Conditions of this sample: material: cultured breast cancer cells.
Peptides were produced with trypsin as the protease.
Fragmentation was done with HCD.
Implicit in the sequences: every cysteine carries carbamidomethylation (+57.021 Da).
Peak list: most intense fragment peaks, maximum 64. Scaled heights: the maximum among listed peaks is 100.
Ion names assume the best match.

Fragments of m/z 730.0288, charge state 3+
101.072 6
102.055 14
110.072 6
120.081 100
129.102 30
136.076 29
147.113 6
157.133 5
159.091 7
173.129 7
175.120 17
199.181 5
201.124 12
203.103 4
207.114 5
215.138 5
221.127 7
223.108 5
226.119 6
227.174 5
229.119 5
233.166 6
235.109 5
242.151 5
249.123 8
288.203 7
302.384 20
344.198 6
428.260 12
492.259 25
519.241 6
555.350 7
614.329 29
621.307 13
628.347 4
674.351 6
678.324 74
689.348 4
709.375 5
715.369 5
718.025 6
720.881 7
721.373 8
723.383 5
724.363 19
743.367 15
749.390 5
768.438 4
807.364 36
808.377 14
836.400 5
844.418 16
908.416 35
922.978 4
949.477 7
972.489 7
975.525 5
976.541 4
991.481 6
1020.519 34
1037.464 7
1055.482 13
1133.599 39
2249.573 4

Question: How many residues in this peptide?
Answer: 19 residues.

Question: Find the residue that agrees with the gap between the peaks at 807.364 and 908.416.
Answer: The difference is 101.052, which corresponds to threonine (T), residue mass 101.048.

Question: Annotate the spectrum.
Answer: 175.12 is y1 +R, 288.20 is y2 +L, 492.26 is y4 +GM[Oxidation], 621.31 is y5 +E, 678.32 is y6 +G, 807.36 is y7 +E, 908.42 is y8 +T, 1055.48 is y9 +F, 836.40 is b7, 949.48 is b8 +L, 1020.52 is b9 +A, 1133.60 is b10 +L, 428.26 is y4-CH4SO, 614.33 is y6-CH4SO, 743.37 is y7-CH4SO, 844.42 is y8-CH4SO, 991.48 is y9-CH4SO, 1037.46 is y9-H2O, 519.24 is y9-H2O²⁺, 689.35 is b6-H2O, 724.36 is p-NH3³⁺, 207.11 is int(SF-CO), 221.13 is int(FT-CO), 235.11 is int(SF), 249.12 is int(FT), 102.06 is Imm-E, 120.08 is Imm-F, 159.09 is Imm-W

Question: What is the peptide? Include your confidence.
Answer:
  ASFSWKELALFTEGEGM[Oxidation]LR, near certain, 99%

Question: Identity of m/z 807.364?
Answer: For m/z 807.364, the assignment is y7: the last 7 residues (EGEGMLR), charge 1+.